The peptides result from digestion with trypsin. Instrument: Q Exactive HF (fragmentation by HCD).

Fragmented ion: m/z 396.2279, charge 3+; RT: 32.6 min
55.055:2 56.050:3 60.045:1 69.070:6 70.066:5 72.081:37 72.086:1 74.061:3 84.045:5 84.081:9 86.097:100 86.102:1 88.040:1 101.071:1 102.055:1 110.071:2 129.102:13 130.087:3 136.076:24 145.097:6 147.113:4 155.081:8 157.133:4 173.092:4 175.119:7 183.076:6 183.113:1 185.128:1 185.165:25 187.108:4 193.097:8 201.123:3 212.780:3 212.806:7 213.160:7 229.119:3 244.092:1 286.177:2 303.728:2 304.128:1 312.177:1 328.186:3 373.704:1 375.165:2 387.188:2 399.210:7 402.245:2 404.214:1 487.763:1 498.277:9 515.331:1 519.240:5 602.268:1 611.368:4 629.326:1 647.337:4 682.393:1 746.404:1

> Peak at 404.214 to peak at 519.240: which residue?
Measured gap 115.026 versus residue mass 115.027: a match to aspartate (D).

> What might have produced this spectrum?
- IVLDVKDQEK: confident

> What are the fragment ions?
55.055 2 n/a
56.050 3 n/a
60.045 1 n/a
69.070 6 n/a
70.066 5 n/a
72.081 37 immonium V
72.086 1 n/a
74.061 3 y1^2+
84.045 5 immonium E-H2O
84.081 9 immonium K-NH3
86.097 100 immonium L/I
86.102 1 n/a
88.040 1 immonium D
101.071 1 immonium Q
102.055 1 immonium E
110.071 2 n/a
129.102 13 y1-H2O
130.087 3 y1-NH3
136.076 24 n/a
145.097 6 n/a
147.113 4 y1
155.081 8 n/a
157.133 4 n/a
173.092 4 n/a
175.119 7 n/a
183.076 6 n/a
183.113 1 n/a
185.128 1 n/a
185.165 25 a2
187.108 4 n/a
193.097 8 n/a
201.123 3 int(LD-CO)
212.780 3 n/a
212.806 7 n/a
213.160 7 b2
229.119 3 int(LD)
244.092 1 int(DQ)
286.177 2 n/a
303.728 2 n/a
304.128 1 n/a
312.177 1 n/a
328.186 3 int(VLD)
373.704 1 y6^2+
375.165 2 n/a
387.188 2 y3-NH3
399.210 7 n/a
402.245 2 n/a
404.214 1 y3
487.763 1 y8^2+
498.277 9 n/a
515.331 1 n/a
519.240 5 y4
602.268 1 n/a
611.368 4 n/a
629.326 1 y5-H2O
647.337 4 y5
682.393 1 n/a
746.404 1 y6

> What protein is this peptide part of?
ATPase component (PhnK) (R53137_KAKDMLNK_00991, A0ABM9MW97), residues 228 to 237 (shared; other genes: 1).